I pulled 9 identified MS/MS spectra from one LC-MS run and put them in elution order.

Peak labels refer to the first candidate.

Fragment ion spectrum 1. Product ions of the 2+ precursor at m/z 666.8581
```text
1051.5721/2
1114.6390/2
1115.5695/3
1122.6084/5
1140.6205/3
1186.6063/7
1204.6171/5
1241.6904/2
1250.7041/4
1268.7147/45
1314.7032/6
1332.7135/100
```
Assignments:
mz,ion
1114.6390,y9
1115.5695,b9
1186.6063,b10
1051.5721,b9-CH4SO
1122.6084,b10-CH4SO
1332.7135,parent
Best hit: AM[Oxidation]YKRKYSAAK
Probability correct: 0.90
Mods: oxidation on M2
Formula: C59H97N17O16S
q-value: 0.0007
Taxon: Homo sapiens
Measured neutral mass: 1331.702 Da

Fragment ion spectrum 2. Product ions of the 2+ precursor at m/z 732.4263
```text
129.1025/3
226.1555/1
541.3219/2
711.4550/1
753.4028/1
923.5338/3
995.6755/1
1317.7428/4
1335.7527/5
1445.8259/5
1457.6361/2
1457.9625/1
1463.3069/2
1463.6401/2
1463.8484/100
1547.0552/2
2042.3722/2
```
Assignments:
mz,ion
711.4550,y6
923.5338,y8
541.3219,b4
753.4028,b6
1317.7428,b11
129.1025,y1-H2O
1463.8484,parent
Best hit: RLRDPDSHIVKK
Probability correct: 0.90
Mods: none
Formula: C63H110N22O18
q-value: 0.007
Taxon: Homo sapiens
Measured neutral mass: 1462.838 Da

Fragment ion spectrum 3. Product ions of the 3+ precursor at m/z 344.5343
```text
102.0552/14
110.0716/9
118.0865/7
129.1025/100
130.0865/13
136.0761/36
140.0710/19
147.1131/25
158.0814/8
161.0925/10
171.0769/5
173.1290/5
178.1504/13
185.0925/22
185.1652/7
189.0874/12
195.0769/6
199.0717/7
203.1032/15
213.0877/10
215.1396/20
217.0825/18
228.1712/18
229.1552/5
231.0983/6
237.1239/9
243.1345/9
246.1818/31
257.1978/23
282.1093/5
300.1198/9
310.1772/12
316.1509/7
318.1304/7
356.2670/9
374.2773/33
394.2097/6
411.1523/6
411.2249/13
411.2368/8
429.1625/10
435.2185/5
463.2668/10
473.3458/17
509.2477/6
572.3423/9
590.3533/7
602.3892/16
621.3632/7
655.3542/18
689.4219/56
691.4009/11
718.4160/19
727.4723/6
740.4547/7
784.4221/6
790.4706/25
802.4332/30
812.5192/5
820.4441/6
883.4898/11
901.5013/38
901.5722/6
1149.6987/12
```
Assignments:
mz,ion
147.1131,y1
310.1772,y2
411.2249,y3
718.4160,y6
411.2368,b4
129.1025,y1-H2O
130.0865,y1-NH3
394.2097,b4-NH3
136.0761,Imm-Y
Best hit: GQKPPLTYK
Probability correct: 0.90
Mods: none
Formula: C48H78N12O13
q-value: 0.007
Taxon: Homo sapiens
Measured neutral mass: 1030.581 Da

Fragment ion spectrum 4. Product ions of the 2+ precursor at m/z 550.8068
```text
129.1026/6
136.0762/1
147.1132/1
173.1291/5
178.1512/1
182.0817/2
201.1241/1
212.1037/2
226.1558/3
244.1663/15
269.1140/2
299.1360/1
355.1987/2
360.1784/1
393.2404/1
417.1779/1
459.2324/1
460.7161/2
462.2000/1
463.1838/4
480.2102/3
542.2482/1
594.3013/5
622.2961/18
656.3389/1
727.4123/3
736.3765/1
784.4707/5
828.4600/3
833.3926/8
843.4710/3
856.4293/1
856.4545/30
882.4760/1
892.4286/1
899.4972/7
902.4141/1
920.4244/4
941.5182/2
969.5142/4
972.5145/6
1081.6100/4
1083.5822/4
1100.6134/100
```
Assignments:
mz,ion
843.4710,y7
972.5145,y8
856.4293,b7
969.5142,b8
941.5182,a8
1100.6134,parent
Best hit: KEDQQRALL
Probability correct: 0.90
Mods: none
Formula: C46H81N15O16
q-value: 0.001
Taxon: Homo sapiens
Measured neutral mass: 1099.599 Da

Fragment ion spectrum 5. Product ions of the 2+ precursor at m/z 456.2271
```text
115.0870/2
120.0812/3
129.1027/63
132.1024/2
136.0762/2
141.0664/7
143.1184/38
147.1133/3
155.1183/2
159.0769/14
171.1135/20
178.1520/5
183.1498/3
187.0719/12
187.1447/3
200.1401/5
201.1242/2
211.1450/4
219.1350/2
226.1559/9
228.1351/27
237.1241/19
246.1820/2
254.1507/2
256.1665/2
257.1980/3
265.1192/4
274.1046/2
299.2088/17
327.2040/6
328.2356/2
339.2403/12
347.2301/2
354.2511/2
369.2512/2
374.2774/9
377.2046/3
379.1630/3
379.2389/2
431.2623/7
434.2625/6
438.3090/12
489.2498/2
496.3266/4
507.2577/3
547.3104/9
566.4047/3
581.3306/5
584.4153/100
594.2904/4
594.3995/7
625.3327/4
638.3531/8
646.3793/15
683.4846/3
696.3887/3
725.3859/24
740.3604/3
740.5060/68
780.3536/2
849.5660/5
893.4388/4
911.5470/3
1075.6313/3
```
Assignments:
mz,ion
132.1024,y1
219.1350,y2
347.2301,y3
434.2625,y4
581.3306,y5
638.3531,y6
725.3859,y7
187.0719,b2
274.1046,b3
780.3536,b8
201.1242,y2-H2O
159.0769,a2
120.0812,Imm-F
Best hit: GESGFSKSI
Probability correct: 0.90
Mods: none
Formula: C39H62N10O15
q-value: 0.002
Taxon: Homo sapiens
Measured neutral mass: 910.440 Da
Probable second peptide in the scan: AVGVPIKVK (2+, m/z 455.81): y1 147.1133, b2 171.1135, b3 228.1351, y2 246.1820, b4 327.2040, y3 374.2774, y5 584.4153, y6 683.4846, y7 740.5060

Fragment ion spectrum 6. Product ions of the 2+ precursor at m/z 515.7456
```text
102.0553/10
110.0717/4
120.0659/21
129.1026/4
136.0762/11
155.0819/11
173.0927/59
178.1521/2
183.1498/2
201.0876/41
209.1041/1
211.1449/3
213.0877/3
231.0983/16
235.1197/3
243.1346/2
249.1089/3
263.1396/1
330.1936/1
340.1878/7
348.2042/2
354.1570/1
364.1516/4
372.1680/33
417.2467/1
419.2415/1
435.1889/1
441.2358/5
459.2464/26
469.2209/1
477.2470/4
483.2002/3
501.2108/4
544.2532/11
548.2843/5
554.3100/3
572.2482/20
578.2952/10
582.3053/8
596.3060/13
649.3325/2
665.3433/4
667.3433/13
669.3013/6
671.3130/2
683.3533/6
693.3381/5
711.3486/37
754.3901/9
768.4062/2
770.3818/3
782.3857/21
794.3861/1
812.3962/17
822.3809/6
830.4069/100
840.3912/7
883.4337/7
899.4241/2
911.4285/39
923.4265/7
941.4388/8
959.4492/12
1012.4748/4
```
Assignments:
mz,ion
120.0659,y1
249.1089,y2
459.2464,y4
596.3060,y5
667.3433,y6
830.4069,y7
959.4492,y8
201.0876,b2
364.1516,b3
435.1889,b4
572.2482,b5
669.3013,b6
782.3857,b7
911.4285,b8
102.0553,y1-H2O
231.0983,y2-H2O
441.2358,y4-H2O
578.2952,y5-H2O
649.3325,y6-H2O
812.3962,y7-H2O
941.4388,y8-H2O
173.0927,a2
544.2532,a5
754.3901,a7
883.4337,a8
183.1498,internal PL-CO
209.1041,internal AH
211.1449,internal PL
235.1197,internal HP
243.1346,internal LE
340.1878,internal PLE
348.2042,internal HPL
372.1680,internal YAH
419.2415,internal AHPL
469.2209,internal YAHP
477.2470,internal HPLE
501.2108,internal EYAH
110.0717,Imm-H
136.0762,Imm-Y
Best hit: AEYAHPLET
Probability correct: 0.99
Mods: none
Formula: C46H67N11O16
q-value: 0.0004
Taxon: Homo sapiens
Measured neutral mass: 1029.477 Da

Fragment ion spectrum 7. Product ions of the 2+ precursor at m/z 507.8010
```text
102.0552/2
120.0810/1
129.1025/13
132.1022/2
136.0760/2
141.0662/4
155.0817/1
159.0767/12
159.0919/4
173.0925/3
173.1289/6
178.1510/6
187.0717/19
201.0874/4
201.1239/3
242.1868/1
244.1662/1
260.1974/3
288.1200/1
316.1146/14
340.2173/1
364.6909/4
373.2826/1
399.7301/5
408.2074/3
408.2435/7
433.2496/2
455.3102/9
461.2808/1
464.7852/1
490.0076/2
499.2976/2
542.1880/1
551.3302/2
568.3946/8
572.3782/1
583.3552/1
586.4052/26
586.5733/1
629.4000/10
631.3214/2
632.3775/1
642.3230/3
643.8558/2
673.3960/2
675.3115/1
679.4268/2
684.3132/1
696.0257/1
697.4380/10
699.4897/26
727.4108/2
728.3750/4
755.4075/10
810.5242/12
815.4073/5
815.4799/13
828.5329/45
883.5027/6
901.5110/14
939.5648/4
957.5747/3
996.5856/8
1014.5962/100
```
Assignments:
mz,ion
132.1022,y1
260.1974,y2
373.2826,y3
586.4052,y5
699.4897,y6
828.5329,y7
957.5747,y8
187.0717,b2
316.1146,b3
642.3230,b6
755.4075,b7
883.5027,b8
242.1868,y2-H2O
810.5242,y7-H2O
939.5648,y8-H2O
433.2496,b8-H2O 2+
159.0767,a2
288.1200,a3
727.4108,a7
1014.5962,parent
455.3102,internal GRLK
102.0552,Imm-E
Best hit: GEELGRLKL
Probability correct: 0.99
Mods: none
Formula: C44H79N13O14
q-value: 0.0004
Taxon: Homo sapiens
Measured neutral mass: 1013.587 Da

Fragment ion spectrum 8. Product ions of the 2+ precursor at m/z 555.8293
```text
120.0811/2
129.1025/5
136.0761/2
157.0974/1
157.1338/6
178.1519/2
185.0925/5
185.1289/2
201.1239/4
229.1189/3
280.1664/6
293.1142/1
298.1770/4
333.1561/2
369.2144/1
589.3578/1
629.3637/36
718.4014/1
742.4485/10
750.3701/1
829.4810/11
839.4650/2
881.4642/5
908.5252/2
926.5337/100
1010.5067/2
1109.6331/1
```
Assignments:
mz,ion
629.3637,y7
742.4485,y8
829.4810,y9
926.5337,y10
185.1289,b2
369.2144,b4
129.1025,y1-H2O
908.5252,y10-H2O
157.1338,a2
157.0974,internal PS-CO
185.0925,internal PS
201.1239,internal SL
280.1664,internal LPS-H2O
298.1770,internal LPS
Best hit: ALPSLPAGSGLK
Probability correct: 0.85
Lower-ranked matches: other, 0.15
Mods: none
Formula: C50H87N13O15
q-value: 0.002
Taxon: Homo sapiens
Measured neutral mass: 1109.644 Da
Probable second peptide in the scan: VEYEIDKTL (2+, m/z 555.29): b2 229.1189, y5 589.3578, y6 718.4014, y7 881.4642, y8 1010.5067

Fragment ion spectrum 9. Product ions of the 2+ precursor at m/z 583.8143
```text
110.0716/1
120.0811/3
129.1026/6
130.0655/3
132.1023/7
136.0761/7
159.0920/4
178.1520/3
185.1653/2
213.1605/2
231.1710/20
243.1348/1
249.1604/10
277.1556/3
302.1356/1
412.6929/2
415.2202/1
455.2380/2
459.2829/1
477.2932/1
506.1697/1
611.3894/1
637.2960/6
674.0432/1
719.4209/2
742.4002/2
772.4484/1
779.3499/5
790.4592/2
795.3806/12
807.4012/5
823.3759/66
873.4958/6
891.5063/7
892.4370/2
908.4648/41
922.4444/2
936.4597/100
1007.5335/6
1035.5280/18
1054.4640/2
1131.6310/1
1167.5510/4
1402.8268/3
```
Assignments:
mz,ion
132.1023,y1
231.1710,y2
637.2960,b5
823.3759,b6
936.4597,b7
1035.5280,b8
213.1605,y2-H2O
795.3806,a6
908.4648,a7
1007.5335,a8
136.0761,Imm-Y
159.0920,Imm-W
Best hit: SERYTWIVL
Probability correct: 0.99
Mods: none
Formula: C55H83N13O15
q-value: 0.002
Taxon: Homo sapiens
Measured neutral mass: 1165.614 Da

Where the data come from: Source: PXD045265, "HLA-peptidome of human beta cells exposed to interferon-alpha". The sample under study is from Homo sapiens. HLA-I immunoprecipitation with W6/32 antibody, peptides eluted in 10% acetic acid, fractionated by RP-HPLC (odd/even pools), analysed on Ultimate 3000 RSLCnano with Fusion Lumos, C18 column, DDA, label-free. Digestion protocol: none (no protease).